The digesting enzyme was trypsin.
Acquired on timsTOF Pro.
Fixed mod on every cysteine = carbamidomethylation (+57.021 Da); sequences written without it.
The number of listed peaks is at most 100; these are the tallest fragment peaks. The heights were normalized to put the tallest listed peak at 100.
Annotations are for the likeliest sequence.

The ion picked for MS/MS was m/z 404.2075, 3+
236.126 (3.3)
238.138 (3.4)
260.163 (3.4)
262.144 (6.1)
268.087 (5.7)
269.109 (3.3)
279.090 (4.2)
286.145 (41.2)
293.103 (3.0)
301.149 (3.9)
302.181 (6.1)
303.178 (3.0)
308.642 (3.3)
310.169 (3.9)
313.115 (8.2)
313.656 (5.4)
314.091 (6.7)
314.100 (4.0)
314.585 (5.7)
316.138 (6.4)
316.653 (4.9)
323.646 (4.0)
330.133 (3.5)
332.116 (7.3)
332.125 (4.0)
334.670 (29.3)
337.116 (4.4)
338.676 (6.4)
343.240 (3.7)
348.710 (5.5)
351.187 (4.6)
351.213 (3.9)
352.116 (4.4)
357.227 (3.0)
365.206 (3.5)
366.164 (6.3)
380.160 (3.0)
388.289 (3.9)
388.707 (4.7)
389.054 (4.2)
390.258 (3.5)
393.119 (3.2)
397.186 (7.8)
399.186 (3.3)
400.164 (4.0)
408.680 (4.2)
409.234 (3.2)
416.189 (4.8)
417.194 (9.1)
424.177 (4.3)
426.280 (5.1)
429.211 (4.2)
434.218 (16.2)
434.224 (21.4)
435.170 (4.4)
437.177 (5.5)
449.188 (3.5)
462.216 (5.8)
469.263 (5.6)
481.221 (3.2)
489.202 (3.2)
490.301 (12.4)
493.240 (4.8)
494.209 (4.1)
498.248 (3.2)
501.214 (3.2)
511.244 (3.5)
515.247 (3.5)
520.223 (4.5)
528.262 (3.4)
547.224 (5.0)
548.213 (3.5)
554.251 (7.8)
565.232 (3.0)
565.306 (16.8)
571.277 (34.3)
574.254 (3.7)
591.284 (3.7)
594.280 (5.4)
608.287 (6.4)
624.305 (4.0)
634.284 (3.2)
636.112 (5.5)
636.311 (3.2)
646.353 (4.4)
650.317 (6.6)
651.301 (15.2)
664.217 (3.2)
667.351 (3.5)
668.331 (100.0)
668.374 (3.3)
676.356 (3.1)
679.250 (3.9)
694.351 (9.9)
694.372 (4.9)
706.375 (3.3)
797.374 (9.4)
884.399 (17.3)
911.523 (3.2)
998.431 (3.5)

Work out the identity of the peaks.
  269.109 int. HM
  286.145 y4++
  301.149 int. VNS
  303.178 y2+
  334.670 y5++
  399.186 y6++
  417.194 y3-NH3+
  434.218 y3+
  554.251 y4-NH3+
  571.277 y4+
  651.301 y5-NH3+
  668.331 y5+
  797.374 y6+
  884.399 y7+

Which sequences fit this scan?
LVNSEPHMQR (prob. 99%)

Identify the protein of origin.
Probable branched-chain-amino-acid aminotransferase (BruAb2_0299, Q579F2), residues 51 to 60.

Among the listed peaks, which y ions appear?
y2, y3, y4, y5, y6 and y7.

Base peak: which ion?
Peak m/z 668.331 -> y5+: the last 5 residues (PHMQR), charge 1+.